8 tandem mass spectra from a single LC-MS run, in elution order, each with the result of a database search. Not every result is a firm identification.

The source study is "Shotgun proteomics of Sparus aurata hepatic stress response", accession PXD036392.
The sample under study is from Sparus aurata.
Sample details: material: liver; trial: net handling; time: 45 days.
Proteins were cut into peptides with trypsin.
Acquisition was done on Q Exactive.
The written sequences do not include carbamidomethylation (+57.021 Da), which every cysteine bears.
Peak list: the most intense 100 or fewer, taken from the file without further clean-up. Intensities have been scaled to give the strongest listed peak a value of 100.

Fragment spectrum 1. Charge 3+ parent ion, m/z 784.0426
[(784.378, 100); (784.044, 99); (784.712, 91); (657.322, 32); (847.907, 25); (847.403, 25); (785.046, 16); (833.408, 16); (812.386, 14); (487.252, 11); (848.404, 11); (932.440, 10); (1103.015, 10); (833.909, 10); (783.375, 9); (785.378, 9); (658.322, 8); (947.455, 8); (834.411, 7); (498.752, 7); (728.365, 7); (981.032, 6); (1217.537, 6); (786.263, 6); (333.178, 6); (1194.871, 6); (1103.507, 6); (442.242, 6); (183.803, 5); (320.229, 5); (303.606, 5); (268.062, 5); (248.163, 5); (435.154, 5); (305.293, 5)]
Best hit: GGRGETGPAGRP(+15.99)GEAGAAGAP(+15.99)GPGGEK (35%)
Peak annotations:
333.178,y3+
487.252,y5+
657.322,y7+
728.365,y8+
947.455,y22++
498.752,b11++
847.403,b20++
932.440,b22++
784.044,prec+++
658.322,y7+ isotope
784.378,prec+++ isotope
784.712,prec+++ 2nd isotope
785.046,prec+++ 3rd isotope
847.907,b20++ isotope
848.404,b20++ 2nd isotope

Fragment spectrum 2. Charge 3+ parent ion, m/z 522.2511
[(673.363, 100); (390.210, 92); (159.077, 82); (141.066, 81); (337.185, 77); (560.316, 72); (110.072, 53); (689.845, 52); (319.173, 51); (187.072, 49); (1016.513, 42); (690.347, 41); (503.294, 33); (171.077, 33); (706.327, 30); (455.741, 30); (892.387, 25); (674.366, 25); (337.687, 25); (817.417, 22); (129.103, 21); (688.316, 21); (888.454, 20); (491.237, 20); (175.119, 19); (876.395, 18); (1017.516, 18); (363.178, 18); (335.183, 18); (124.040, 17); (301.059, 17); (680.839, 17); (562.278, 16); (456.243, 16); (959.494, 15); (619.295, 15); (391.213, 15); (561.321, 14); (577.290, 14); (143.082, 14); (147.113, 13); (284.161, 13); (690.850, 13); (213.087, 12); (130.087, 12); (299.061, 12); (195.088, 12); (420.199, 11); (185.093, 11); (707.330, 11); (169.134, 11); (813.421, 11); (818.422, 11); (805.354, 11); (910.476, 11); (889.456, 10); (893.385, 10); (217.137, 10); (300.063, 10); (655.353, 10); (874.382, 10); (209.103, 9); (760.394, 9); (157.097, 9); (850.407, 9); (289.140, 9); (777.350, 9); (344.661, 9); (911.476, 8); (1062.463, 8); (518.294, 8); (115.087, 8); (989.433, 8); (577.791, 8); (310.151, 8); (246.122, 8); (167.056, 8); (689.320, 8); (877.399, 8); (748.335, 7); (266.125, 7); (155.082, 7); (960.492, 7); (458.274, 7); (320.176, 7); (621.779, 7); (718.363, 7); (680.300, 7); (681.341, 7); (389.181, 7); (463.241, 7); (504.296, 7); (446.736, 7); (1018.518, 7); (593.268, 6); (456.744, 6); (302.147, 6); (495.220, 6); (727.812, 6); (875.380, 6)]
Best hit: GEPGAHGAAGSP(+15.99)GLAGSR (75%)
Peak annotations:
175.119,y1+
319.173,y3+
390.210,y4+
503.294,y5+
560.316,y6+
673.363,y7+
337.185,y7++
760.394,y8+
817.417,y9+
888.454,y10+
959.494,y11+
1016.513,y12+
577.290,y13++
689.845,y16++
187.072,b2+
748.335,b9+
805.354,b10+
892.387,b11+
1062.463,b13+
302.147,y3-NH3+
655.353,y7-H2O+
680.839,y16-H2O++
874.382,b11-H2O+
159.077,a2+
115.087,internal AA-CO
143.082,internal AA
155.082,internal PG
171.077,internal P(+15.99)G
195.088,internal HG
209.103,internal AH
266.125,internal GAH
284.161,internal P(+15.99)GL
363.178,internal PGAH
420.199,internal PGAHG
491.237,internal PGAHGA
110.072,immonium H
320.176,y3+ isotope
337.687,y7++ isotope
391.213,y4+ isotope
504.296,y5+ isotope
561.321,y6+ isotope
577.791,y13++ isotope
674.366,y7+ isotope
681.341,y16-H2O++ isotope
690.347,y16++ isotope
690.850,y16++ 2nd isotope
818.422,y9+ isotope
875.380,b11-H2O+ isotope
889.456,y10+ isotope
893.385,b11+ isotope
960.492,y11+ isotope
1017.516,y12+ isotope
1018.518,y12+ 2nd isotope

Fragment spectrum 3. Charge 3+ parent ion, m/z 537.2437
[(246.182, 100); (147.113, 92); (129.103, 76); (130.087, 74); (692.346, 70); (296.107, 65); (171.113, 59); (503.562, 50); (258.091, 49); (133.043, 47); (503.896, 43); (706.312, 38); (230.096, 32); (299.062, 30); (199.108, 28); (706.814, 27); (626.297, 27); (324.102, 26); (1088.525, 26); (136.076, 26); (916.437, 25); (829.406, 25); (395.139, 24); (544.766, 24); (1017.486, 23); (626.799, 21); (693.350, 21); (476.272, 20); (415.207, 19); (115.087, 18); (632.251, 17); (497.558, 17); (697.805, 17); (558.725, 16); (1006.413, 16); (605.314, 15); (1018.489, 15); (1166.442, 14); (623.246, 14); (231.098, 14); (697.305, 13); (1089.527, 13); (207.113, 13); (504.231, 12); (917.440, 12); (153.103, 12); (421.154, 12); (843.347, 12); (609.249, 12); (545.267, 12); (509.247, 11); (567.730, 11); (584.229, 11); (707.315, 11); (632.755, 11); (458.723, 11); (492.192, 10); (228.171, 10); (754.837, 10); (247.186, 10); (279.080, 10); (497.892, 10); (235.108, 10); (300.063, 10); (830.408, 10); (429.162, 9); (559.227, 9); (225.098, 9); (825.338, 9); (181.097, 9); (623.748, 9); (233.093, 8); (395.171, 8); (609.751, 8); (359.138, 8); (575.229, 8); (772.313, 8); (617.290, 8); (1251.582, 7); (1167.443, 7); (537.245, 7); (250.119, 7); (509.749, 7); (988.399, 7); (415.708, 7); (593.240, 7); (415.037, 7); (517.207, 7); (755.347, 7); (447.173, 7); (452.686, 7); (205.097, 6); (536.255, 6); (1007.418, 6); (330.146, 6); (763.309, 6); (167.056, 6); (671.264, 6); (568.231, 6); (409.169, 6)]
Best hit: TPCYATSHSETEVK (75%)
Peak annotations:
147.113,y1+
246.182,y2+
476.272,y4+
605.314,y5+
692.346,y6+
829.406,y7+
415.207,y7++
916.437,y8+
458.723,y8++
1017.486,y9+
509.247,y9++
1088.525,y10+
544.766,y10++
1251.582,y11+
626.297,y11++
706.312,y12++
754.837,y13++
503.562,y13+++
199.108,b2+
359.138,b3+
593.240,b5+
567.730,b10++
129.103,y1-H2O+
130.087,y1-NH3+
228.171,y2-H2O+
617.290,y11-H2O++
697.305,y12-H2O++
697.805,y12-NH3++
181.097,b2-H2O+
575.229,b5-H2O+
763.309,b7-H2O+
558.725,b10-H2O++
609.249,b11-H2O++
171.113,a2+
537.245,prec+++
207.113,internal YA-CO
225.098,internal SH
230.096,internal PC-CO
231.098,internal ET
235.108,internal YA
258.091,internal PC
296.107,internal CY-CO
324.102,internal CY
395.139,internal CYA
421.154,internal PCY
447.173,internal SETE
492.192,internal PCYA
133.043,immonium C(cam)
136.076,immonium Y
247.186,y2+ isotope
415.708,y7++ isotope
503.896,y13+++ isotope
504.231,y13+++ 2nd isotope
509.749,y9++ isotope
545.267,y10++ isotope
559.227,b10-H2O++ isotope
568.231,b10++ isotope
609.751,b11-H2O++ isotope
626.799,y11++ isotope
693.350,y6+ isotope
706.814,y12++ isotope
707.315,y12++ 2nd isotope
830.408,y7+ isotope
917.440,y8+ isotope
1018.489,y9+ isotope
1089.527,y10+ isotope

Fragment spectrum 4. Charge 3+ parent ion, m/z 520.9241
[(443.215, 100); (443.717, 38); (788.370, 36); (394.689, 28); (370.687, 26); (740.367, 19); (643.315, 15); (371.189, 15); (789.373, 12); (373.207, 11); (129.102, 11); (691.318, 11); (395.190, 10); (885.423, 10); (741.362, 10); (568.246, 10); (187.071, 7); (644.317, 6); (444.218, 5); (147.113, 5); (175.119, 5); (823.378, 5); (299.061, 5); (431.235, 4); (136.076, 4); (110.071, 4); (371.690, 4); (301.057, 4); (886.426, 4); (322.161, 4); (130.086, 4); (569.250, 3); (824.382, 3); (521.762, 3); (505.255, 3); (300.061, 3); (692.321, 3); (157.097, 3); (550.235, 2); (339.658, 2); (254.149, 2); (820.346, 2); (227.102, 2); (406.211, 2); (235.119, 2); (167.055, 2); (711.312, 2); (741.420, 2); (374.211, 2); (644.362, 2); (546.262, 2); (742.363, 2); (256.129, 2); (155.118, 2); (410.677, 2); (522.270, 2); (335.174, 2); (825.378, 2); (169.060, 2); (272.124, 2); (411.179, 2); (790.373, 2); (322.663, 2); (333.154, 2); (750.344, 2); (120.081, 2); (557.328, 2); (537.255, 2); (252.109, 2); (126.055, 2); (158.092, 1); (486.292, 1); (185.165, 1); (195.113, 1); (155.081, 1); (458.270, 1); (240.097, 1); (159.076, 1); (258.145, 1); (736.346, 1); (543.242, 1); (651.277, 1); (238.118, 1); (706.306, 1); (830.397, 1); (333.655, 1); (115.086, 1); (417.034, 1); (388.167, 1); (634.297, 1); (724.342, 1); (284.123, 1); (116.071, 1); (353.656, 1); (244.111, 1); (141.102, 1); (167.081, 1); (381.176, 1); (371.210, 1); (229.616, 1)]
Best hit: PHNHGYNPSALPEK (99%)
Mods: none
Share of listed intensity explained: 12%
Bond coverage: 9 of 13
Order not shown by the fragments: P1-H2, N3-G5, P12-E13
Peak annotations:
147.113,y1+
373.207,y3+
486.292,y4+
557.328,y5+
644.362,y6+
741.420,y7+
371.210,y7++
235.119,b2+
543.242,b5+
272.124,b5++
706.306,b6+
353.656,b6++
820.346,b7+
410.677,b7++
129.102,y1-H2O+
130.086,y1-NH3+
258.145,y2-H2O+
634.297,b12-H2O++
110.071,immonium H
136.076,immonium Y
374.211,y3+ isotope
411.179,b7++ isotope

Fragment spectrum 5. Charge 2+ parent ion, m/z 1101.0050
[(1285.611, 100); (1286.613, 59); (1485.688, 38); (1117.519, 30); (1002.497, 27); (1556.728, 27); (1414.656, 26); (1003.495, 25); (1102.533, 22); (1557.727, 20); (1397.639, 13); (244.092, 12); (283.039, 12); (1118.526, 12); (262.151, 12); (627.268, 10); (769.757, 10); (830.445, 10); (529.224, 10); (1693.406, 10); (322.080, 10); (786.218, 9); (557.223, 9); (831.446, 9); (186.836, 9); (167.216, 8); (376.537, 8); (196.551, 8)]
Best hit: TNETGAAAAEPAN(+0.98)GDQQNVVSR (90%)
Mods: deamidation on N13
Share of listed intensity explained: 79%
Bond coverage: 8 of 21
Order not shown by the fragments: T1-A7, P11-A12, G14-D15, Q16-V20, S21-R22
Peak annotations:
262.151,y2+
830.445,y7+
1002.497,y9+
1117.519,y10+
1285.611,y12+
1414.656,y13+
1485.688,y14+
1556.728,y15+
1397.639,y13-NH3+
557.223,b6-NH3+
627.268,b7-H2O+
244.092,internal NE
831.446,y7+ isotope
1003.495,y9+ isotope
1118.526,y10+ isotope
1286.613,y12+ isotope
1557.727,y15+ isotope

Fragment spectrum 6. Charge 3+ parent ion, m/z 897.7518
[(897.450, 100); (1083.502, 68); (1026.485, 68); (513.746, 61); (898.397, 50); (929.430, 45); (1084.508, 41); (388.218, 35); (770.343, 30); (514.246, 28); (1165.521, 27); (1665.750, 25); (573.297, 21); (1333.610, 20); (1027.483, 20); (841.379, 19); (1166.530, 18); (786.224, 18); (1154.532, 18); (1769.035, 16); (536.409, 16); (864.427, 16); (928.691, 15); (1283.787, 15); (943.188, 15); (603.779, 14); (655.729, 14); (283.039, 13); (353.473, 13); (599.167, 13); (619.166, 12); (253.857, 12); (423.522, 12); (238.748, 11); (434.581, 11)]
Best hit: GAP(+15.99)GERGEAGPP(+15.99)GPAGFAGPP(+15.99)GADGQP(+15.99)GAK (35%)
Peak annotations:
388.218,y4+
573.297,y6+
929.430,y10+
1026.485,y11+
513.746,y11++
1083.502,y12+
1154.532,y13+
770.343,b8+
841.379,b9+
1165.521,b13+
1333.610,b15+
1665.750,b19+
514.246,y11++ isotope
1027.483,y11+ isotope
1084.508,y12+ isotope
1166.530,b13+ isotope

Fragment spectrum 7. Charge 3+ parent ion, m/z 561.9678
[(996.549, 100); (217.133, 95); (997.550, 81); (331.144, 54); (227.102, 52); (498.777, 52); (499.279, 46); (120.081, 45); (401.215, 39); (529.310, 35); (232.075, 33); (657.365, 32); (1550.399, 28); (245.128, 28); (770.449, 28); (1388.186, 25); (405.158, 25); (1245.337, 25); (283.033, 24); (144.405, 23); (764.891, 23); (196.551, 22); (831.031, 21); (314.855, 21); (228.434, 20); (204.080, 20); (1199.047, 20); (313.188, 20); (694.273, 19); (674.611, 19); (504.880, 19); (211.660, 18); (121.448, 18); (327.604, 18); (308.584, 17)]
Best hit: PFCAVLPEIQKPER (99%)
Mods: only the fixed ones
Share of listed intensity explained: 66%
Bond coverage: 7 of 13
Order not shown by the fragments: P1-F2, A4-L6, P7-E8, P12-R14
Peak annotations:
401.215,y3+
529.310,y4+
657.365,y5+
770.449,y6+
996.549,y8+
498.777,y8++
245.128,b2+
405.158,b3+
217.133,a2+
204.080,internal CA-CO
227.102,internal PE
232.075,internal CA
331.144,internal CAV
120.081,immonium F
499.279,y8++ isotope
997.550,y8+ isotope

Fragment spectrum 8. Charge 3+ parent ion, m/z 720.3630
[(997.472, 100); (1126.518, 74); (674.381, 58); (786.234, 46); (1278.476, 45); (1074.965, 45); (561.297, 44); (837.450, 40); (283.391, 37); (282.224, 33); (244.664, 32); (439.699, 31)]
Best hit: AFQHDKENRQTETSEPLK selected as M+1 (30%)
Peak annotations:
674.381,y6+
1126.518,b9+
997.472,b17-H2O++